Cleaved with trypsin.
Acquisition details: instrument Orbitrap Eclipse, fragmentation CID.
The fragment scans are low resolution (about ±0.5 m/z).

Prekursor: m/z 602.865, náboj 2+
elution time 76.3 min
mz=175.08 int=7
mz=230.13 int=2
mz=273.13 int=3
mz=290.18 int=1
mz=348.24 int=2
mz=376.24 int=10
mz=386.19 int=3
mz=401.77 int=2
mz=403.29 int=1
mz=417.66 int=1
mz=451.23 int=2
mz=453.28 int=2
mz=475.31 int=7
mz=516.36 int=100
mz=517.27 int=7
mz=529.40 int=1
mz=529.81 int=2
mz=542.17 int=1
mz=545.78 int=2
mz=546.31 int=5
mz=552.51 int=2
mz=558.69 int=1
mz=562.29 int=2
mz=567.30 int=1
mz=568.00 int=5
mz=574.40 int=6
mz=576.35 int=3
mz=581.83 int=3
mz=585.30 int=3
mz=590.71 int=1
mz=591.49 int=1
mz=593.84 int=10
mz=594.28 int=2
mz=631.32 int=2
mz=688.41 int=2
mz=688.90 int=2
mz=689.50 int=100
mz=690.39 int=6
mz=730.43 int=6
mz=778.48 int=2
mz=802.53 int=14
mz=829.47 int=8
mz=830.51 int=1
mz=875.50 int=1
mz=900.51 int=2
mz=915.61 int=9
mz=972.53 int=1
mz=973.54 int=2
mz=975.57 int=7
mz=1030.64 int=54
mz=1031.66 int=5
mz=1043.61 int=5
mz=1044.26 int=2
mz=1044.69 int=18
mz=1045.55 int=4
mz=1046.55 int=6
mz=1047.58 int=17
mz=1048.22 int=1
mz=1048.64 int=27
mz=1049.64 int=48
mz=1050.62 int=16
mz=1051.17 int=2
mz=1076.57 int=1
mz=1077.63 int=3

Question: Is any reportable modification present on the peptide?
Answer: Yes, report a TMTpro tag on the N-terminus.

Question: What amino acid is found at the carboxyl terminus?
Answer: Arginine (R)

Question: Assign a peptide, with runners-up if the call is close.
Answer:
#1 [+304.2071]-AVVDILDR [0.99]

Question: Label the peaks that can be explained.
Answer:
175.08,y1
273.13,y2-NH3
290.18,y2
376.24,b1
386.19,y3-NH3
403.29,y3
475.31,b2
516.36,y4
517.27,y4 isotope
546.31,a3
574.40,b3
593.84,p-H2O++
689.50,b4
690.39,b4 isotope
730.43,y6
802.53,b5
829.47,y7
830.51,y7 isotope
915.61,b6
1030.64,b7
1031.66,b7 isotope

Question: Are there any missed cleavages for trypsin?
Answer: None present.

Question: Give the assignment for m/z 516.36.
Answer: The peak at m/z 516.36 is y4: the last 4 residues (ILDR), charge 1+.